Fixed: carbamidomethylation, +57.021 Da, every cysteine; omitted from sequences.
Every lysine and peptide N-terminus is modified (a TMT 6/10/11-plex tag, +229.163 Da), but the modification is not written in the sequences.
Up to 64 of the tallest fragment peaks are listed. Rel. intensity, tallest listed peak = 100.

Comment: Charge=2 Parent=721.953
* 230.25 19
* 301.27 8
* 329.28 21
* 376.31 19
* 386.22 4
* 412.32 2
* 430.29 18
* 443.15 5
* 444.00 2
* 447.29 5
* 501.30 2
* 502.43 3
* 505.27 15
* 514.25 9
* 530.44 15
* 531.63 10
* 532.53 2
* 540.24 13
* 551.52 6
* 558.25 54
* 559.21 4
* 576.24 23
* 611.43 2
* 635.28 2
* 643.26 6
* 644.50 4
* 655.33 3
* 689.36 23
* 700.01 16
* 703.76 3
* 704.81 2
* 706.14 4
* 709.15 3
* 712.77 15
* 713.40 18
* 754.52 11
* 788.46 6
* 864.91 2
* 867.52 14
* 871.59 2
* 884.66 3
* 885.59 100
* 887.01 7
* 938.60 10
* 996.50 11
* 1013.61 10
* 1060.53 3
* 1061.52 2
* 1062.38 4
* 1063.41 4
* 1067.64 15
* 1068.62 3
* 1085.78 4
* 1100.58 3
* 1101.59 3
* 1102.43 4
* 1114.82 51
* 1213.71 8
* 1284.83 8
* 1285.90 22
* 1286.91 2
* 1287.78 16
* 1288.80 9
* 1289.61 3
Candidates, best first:
1) VTQPVLAEK (0.99)
Elemental formula: C60[13C]8H117N13[15N]2O18; Monoisotopic mass: 1441.8910 Da; Intensity explained: 66%; Backbone bonds with an ion: 8 of 8; Protein: Cilia- and flagella-associated protein 44 (PAPYR_294, A0ABQ8UVC0); Residues: 2624-2632; Organism: Paratrimastix pyriformis; Residues whose order the peaks leave open: none
Labelled peaks:
a_1 301.27
b_1 329.28
y_1 376.31
b_2-H2O 412.32
b_2 430.29
y_2 505.27
a_3 530.44
b_3-H2O 540.24
b_3 558.25
b_3 isotope 559.21
y_3 576.24
b_4 655.33
y_4 689.36
parent-H2O 2+ 712.77
b_5 754.52
y_5 788.46
b_6 867.52
y_6 885.59
b_7 938.60
y_7-NH3 996.50
y_7 1013.61
b_8 1067.64
b_8 isotope 1068.62
y_8 1114.82

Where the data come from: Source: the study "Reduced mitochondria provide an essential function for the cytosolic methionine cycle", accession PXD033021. The origin of the sample is Paratrimastix pyriformis. Sample conditions: material: cells; tmt channels: differential centrifugation subcellular fractions (LOPIT). The peptides come from proteins digested with trypsin. Fragment spectra were generated by CID and measured on Orbitrap Fusion. Fragments were measured at unit resolution, so match them within 0.5 m/z.